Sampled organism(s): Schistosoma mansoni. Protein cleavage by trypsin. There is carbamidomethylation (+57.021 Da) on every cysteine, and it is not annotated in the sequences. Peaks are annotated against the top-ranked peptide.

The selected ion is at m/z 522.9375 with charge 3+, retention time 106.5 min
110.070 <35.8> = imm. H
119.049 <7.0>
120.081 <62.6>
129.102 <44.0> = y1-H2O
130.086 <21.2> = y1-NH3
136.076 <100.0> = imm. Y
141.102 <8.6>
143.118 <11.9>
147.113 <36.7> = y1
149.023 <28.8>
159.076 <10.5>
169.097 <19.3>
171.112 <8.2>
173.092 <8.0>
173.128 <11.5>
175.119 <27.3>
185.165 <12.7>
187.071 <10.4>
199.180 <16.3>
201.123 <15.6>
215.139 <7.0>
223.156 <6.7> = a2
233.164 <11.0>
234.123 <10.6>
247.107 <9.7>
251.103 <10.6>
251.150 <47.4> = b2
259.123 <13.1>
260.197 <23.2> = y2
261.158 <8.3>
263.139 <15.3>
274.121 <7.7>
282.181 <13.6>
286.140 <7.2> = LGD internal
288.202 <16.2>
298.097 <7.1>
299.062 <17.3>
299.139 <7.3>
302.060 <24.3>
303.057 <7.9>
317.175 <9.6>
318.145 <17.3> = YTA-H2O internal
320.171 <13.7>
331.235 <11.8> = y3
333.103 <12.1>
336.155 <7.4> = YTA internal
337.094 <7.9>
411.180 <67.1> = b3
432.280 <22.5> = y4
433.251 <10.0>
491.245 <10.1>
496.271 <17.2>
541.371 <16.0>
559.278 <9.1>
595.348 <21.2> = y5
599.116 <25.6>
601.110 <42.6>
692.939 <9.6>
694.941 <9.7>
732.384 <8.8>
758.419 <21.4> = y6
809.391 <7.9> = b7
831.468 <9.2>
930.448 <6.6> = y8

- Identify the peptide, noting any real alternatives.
  LHCLLGDYYTAIK 0.99

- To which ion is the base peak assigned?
  m/z 136.076: imm. Y, the immonium ion of tyrosine.

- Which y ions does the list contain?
  y1, y2, y3, y4, y5, y6 and y8.